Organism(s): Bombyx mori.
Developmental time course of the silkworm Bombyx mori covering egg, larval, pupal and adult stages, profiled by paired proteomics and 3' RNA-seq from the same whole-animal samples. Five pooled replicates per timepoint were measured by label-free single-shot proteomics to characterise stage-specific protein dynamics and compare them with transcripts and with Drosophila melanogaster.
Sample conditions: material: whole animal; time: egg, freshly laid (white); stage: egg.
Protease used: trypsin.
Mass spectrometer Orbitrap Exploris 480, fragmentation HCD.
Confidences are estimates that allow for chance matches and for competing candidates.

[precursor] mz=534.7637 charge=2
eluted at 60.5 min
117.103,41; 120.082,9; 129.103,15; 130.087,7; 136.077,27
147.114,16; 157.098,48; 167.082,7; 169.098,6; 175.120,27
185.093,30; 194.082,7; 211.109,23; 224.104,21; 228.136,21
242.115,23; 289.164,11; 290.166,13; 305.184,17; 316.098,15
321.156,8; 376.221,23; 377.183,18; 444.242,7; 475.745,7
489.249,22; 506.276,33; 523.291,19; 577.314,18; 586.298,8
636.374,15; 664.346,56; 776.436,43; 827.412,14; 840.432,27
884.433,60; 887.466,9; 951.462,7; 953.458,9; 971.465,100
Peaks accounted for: y1 (175.120) | y4 (506.276) | y5 (577.314) | y5^2 (289.164) | y6 (664.346) | y7 (827.412) | y8 (884.433) | y9 (971.465) | b2 (185.093) | b3 (242.115) | y2-NH3 (321.156) | y4-NH3 (489.249) | y9-H2O (953.458) | b2-H2O (167.082) | b3-H2O (224.104) | a2 (157.098) | AP internal (169.098) | Y immonium (136.077)
Best candidate: PSGYSAPAYR
Estimated confidence: secure
Monoisotopic mass: 1067.5036 Da
Matched intensity: 59%
Precursor neutral mass: 1067.513 Da
Specificity: one end was not made by the enzyme
Residues whose order the peaks leave open: P7-Y9